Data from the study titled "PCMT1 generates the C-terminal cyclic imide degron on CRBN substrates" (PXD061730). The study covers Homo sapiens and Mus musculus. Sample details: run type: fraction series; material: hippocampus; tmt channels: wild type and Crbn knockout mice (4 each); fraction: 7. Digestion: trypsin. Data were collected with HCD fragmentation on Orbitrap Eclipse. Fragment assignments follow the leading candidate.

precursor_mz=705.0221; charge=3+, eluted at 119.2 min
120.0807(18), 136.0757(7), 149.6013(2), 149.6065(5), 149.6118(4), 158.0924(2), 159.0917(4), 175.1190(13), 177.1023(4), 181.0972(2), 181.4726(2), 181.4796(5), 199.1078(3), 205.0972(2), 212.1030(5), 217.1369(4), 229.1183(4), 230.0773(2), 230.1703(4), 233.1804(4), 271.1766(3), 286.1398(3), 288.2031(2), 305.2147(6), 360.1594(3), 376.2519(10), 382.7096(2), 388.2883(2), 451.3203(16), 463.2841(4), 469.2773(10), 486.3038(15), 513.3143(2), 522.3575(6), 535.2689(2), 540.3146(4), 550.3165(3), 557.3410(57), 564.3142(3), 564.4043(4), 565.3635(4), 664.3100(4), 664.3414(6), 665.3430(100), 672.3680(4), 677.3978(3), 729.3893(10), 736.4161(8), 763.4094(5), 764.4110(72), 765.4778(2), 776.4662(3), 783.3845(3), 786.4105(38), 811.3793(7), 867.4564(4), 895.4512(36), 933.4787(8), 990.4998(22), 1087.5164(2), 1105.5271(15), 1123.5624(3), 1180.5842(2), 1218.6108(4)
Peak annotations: F immonium = 120.0807, y(1)-NH3 = 158.0924, y(1) = 175.1190, GF-CO internal = 177.1023, PT-H2O internal = 181.0972, PT internal = 199.1078, GF internal = 205.0972, LN(+0.98) internal = 229.1183, GGD internal = 230.0773, y(2)-NH3 = 271.1766, LN(+0.98)G internal = 286.1398, y(2) = 288.2031, intact tag = 305.2147, MLN(+0.98) internal = 360.1594, b(1) = 376.2519, b(2) = 463.2841, y(4)-NH3 = 469.2773, y(4) = 486.3038, y(5)-NH3 = 540.3146, b(3) = 550.3165, y(5) = 557.3410, b(4) = 665.3430, y(6) = 672.3680, y(7) = 729.3893, a(5) = 736.4161, b(5) = 764.4110, y(8) = 786.4105, a(6) = 867.4564, b(6) = 895.4512, y(9) = 933.4787, y(10) = 990.4998, y(11)-H2O = 1087.5164, y(11) = 1105.5271, b(8) = 1123.5624, b(9) = 1180.5842, y(12) = 1218.6108
Interpretation: (+304.21)-ASSDVMLN(+0.98)GFGGDAPTLR [confident]
Modified residues: a TMTpro tag on the N-terminus and deamidation on N8 | Molecular formula: C84[13C]7H146N22[15N]2O31S | Calculated monoisotopic mass: 2112.0482 Da | Mass error: -1.8 ppm | Matched intensity: 80% | Cleavages seen: 16 of 17 | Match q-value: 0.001 | Measured neutral mass: 2112.044 Da | Order not shown by the fragments: P15-T16